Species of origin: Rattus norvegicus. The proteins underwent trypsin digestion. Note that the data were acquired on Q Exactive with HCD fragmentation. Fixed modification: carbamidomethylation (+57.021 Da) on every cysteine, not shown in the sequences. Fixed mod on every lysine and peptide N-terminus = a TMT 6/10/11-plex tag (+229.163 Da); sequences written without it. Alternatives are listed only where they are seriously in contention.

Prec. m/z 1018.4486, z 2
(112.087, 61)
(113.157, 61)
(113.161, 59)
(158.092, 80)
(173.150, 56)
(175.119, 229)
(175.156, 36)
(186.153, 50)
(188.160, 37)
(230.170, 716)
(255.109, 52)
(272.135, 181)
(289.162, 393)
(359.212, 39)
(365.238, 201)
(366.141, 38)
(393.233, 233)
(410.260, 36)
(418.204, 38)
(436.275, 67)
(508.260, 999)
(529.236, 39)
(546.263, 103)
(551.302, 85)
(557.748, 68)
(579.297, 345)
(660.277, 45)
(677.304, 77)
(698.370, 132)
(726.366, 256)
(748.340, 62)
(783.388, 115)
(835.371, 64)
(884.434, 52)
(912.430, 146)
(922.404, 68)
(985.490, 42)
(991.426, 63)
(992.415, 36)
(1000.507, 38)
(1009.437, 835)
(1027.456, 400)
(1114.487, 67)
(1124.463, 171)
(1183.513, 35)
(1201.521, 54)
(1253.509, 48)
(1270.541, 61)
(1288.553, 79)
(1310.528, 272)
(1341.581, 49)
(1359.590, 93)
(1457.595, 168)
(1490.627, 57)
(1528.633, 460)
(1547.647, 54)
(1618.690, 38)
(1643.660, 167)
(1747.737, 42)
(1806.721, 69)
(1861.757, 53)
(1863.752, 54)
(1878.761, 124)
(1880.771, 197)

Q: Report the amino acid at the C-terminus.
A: R, that is, arginine.

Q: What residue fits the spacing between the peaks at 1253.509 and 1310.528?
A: They sit 57.019 apart, and that matches glycine (G) (residue mass 57.021).

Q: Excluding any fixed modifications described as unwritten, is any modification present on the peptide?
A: The answer is no.

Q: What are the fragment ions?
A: 175.119 (y1), 289.162 (y2), 418.204 (y3), 546.263 (y5), 677.304 (y6), 748.340 (y7), 835.371 (y8), 922.404 (y9), 1009.437 (y10), 1124.463 (y11), 1253.509 (y12), 1310.528 (y13), 1457.595 (y14), 1528.633 (y15), 1643.660 (y16), 393.233 (b1), 508.260 (b2), 579.297 (b3), 726.366 (b4), 783.388 (b5), 912.430 (b6), 1027.456 (b7), 1114.487 (b8), 1201.521 (b9), 1288.553 (b10), 1359.590 (b11), 1490.627 (b12), 1547.647 (b13), 1618.690 (b14), 1747.737 (b15), 158.092 (y1-NH3), 272.135 (y2-NH3), 529.236 (y5-NH3), 660.277 (y6-NH3), 991.426 (y10-H2O), 992.415 (y10-NH3), 1183.513 (b9-H2O), 1270.541 (b10-H2O), 1341.581 (b11-H2O), 365.238 (a1), 551.302 (a3), 698.370 (a4), 884.434 (a6), 112.087 (R-NH3 immonium), 230.170 (whole tag)

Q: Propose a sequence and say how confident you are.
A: YDAFGEDSSSAMGAENR, probability 0.99

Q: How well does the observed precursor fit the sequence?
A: Error +1.7 ppm vs. calculated m/z 1018.4469.

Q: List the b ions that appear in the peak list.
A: b1, b2, b3, b4, b5, b6, b7, b8, b9, b10, b11, b12, b13, b14 and b15.